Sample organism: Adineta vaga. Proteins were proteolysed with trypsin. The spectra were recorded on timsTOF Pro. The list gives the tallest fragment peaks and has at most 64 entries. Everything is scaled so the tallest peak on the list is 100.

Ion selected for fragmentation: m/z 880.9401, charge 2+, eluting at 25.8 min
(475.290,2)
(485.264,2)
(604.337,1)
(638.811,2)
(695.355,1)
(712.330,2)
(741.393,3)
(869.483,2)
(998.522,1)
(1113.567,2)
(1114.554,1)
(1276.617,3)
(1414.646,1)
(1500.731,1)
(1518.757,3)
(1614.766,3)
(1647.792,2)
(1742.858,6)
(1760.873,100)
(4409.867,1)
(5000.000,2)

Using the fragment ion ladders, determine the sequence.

Converting the precursor at m/z 880.9401 (2+) to neutral mass gives 1759.866 Da.

y series read C-terminus first; origin at water plus a proton (19.018):
y 475.290: +456.272 = a gap, left open
y 604.337: +129.047 = E
y 741.393: +137.056 = H
y 869.483: +128.090 = K
y 998.522: +129.039 = E
y 1113.567: +115.045 = D
y 1276.617: +163.050 = Y
y 1518.757: +242.140 = a gap that may be E + L/I, or K + N (this step gives no order)
y 1647.792: +129.035 = E
From the last y ion to the intact peptide (MH+): 113.08 = L/I

b series (read from the N-terminus; start 1.007, a proton):
b 485.264: +484.257 = a gap, left open
b 1414.646: +929.382 = a gap, left open
b 1614.766: +200.120 = a gap that may be L/I + S, or T + V (this step gives no order)
Step from the last b ion to MH+ less water: 128.10 = K

Given the precursor mass, the b ion at 1414.646 and the y ion at 475.290 break bonds that are 128.06 apart: Q

Reading, N- to C-terminus: LE[gap 242.140]YDEKHEQ[gap 200.120]K (unresolved stretches are given as masses). L is written for L/I.

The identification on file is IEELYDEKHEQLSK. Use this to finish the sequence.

- EL: calculated 242.127, observed 242.140
- LS: calculated 200.116, observed 200.120
Total: 1759.863 Da calculated, 1759.866 Da from the precursor.

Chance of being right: 99%
Explained peaks:
| m/z | ion |
|---|---|
| 475.290 | y4 |
| 485.264 | b4 |
| 604.337 | y5 |
| 638.811 | y10^2 |
| 695.355 | y11^2 |
| 741.393 | y6 |
| 869.483 | y7 |
| 998.522 | y8 |
| 1113.567 | y9 |
| 1276.617 | y10 |
| 1414.646 | b11 |
| 1500.731 | y12-H2O |
| 1518.757 | y12 |
| 1614.766 | b13 |
| 1647.792 | y13 |
| 1760.873 | precursor |